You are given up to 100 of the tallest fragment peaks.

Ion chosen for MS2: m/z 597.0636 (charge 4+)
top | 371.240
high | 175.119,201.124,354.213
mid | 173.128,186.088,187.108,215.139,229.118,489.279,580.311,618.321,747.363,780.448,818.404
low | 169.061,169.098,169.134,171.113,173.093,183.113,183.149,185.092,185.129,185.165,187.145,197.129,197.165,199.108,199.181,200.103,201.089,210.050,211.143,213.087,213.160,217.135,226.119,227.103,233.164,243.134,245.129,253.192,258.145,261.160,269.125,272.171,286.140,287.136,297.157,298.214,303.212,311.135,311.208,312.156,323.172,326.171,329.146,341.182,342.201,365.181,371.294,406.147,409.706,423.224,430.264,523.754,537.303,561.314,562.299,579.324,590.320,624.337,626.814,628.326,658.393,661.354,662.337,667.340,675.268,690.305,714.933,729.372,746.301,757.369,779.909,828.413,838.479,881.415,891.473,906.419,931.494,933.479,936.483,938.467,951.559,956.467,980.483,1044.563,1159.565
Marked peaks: 169.061 b2-NH3 | 186.088 b2 | 269.125 b3-H2O | 287.136 b3 | 303.212 y2 | 365.181 y6-H2O(2+) | 409.706 y7(2+) | 489.279 y4 | 618.321 y5 | 624.337 y16(3+) | 662.337 b12-H2O(2+) | 667.340 y17(3+) | 747.363 y6 | 779.909 y13(2+) | 818.404 y7 | 891.473 y15-H2O(2+) | 931.494 y8 | 1044.563 y9
Ranked matches:
1. ANTVEAQLK[+58.0055]EAQLLAEEADRK	0.70

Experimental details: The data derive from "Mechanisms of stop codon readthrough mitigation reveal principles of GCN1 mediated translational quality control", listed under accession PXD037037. The study's record names Caenorhabditis elegans and Homo sapiens. Peptides were generated by digestion with trypsin. The instrument in this experiment was Q Exactive HF; ions were fragmented by HCD.